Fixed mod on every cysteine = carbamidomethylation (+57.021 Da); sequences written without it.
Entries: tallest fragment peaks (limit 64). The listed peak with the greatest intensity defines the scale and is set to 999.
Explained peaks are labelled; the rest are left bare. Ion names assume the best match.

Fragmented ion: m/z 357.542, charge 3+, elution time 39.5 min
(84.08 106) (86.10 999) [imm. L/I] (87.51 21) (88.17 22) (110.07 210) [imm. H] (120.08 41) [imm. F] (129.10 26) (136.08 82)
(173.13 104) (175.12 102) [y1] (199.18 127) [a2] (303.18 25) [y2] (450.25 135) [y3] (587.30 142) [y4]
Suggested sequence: LLGTVHFQR
P(correct): 99%
Runners-up: none close
Modifications: none
Elemental formula: C49H79N15O12
Backbone bonds with an ion: 4 of 8
Measured neutral mass: 1069.604 Da

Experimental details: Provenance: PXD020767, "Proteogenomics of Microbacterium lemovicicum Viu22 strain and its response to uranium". Material from Microbacterium sp. LEw-1055 was analysed. Recorded for this sample: strain: Viu22. Digestion protease: trypsin. Instrument of acquisition: Q Exactive HF.